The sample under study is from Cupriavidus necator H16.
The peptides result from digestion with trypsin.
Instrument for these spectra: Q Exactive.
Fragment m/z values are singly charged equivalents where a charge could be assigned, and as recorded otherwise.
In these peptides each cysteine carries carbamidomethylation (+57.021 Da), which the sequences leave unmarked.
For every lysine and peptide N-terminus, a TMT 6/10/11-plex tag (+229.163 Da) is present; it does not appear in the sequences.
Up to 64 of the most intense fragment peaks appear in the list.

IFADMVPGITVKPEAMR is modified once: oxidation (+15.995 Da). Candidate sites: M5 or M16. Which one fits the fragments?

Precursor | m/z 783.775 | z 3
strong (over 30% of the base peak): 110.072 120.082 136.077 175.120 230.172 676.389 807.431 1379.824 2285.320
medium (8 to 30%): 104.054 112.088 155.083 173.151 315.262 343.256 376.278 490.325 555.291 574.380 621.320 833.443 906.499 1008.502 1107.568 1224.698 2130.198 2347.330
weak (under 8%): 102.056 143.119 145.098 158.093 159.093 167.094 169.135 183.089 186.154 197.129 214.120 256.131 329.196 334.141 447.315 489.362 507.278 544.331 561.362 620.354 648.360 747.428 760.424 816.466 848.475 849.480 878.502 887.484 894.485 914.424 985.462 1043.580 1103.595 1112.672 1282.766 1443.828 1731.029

It sits on M16: IFADMVPGITVKPEAM(ox)R. It is M16, and not M5, that fits b5+ at 807.431, b6+ at 906.499 and b12+ at 1731.029.

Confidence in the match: fairly high
Fragment matches: E immonium (102.056) | M immonium (104.054) | R-NH3 immonium (112.088) | F immonium (120.082) | y1-NH3+ (158.093) | y1+ (175.120) | tag ion (230.172) | a1+ (315.262) | y3-CH4SO+ (329.196) | internal FAD (334.141) | b1+ (343.256) | b2+ (490.325) | y5-CH4SO+ (555.291) | b3+ (561.362) | b4+ (676.389) | b5+ (807.431) | a6+ (878.502) | b6+ (906.499) | y8-CH4SO+ (1112.672) | y10-CH4SO+ (1282.766) | y11-CH4SO+ (1379.824) | y11+ (1443.828) | b12+ (1731.029)